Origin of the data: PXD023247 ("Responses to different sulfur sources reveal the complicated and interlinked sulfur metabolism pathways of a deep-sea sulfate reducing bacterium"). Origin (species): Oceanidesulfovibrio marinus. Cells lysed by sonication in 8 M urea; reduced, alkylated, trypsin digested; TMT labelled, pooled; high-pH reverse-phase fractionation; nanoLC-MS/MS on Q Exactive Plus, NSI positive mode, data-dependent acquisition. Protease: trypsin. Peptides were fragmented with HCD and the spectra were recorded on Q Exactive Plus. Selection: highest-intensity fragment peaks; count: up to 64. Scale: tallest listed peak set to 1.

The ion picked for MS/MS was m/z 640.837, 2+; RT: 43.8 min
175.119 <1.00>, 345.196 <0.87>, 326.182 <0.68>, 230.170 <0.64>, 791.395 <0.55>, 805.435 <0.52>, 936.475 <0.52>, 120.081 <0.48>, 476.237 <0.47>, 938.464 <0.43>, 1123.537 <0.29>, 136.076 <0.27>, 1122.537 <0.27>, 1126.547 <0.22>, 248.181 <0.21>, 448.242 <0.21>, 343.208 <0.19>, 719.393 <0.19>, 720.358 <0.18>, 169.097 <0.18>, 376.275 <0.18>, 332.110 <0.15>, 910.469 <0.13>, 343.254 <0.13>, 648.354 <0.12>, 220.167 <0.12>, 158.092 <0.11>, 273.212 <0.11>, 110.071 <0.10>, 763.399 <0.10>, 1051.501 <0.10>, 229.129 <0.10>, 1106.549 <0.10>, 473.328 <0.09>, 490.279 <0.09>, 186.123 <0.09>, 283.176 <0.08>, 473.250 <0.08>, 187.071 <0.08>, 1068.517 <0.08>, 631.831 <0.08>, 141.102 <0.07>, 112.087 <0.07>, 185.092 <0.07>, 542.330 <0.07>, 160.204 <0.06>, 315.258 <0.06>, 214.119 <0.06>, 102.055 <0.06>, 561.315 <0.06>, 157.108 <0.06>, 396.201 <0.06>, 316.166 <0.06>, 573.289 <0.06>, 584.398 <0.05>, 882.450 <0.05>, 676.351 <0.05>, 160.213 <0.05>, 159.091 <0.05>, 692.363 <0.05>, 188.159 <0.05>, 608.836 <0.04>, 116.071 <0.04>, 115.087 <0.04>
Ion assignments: 175.12 (y1) | 343.21 (y3) | 490.28 (y4) | 561.32 (y5) | 805.44 (y7) | 936.48 (y8) | 345.20 (b1) | 476.24 (b2) | 573.29 (b3) | 720.36 (b4) | 791.40 (b5) | 938.46 (b6) | 1106.55 (b8) | 157.11 (y1-H2O) | 158.09 (y1-NH3) | 229.13 (y2-NH3) | 326.18 (y3-NH3) | 473.25 (y4-NH3) | 448.24 (a2) | 692.36 (a4) | 763.40 (a5) | 910.47 (a6) | 631.83 (precursor-H2O^2) | 141.10 (PA-CO internal) | 169.10 (PA internal) | 316.17 (PFA internal) | 112.09 (imm(R-NH3)) | 120.08 (imm(F)) | 230.17 (whole tag)
Putative peptide: [TMT6plex]-DMPFAFPAR
Confidence: 99%
Formula: C57[13C]4H90N13[15N]O14S | Calculated monoisotopic mass: 1279.6586 Da | Intensity explained: 68% | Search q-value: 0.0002 | Protein match: CoB--CoM heterodisulfide reductase iron-sulfur subunit A family protein (DQK91_00235, A0A6P1ZKR0) | Residues: 135-143 | Observed mass: 1279.659 Da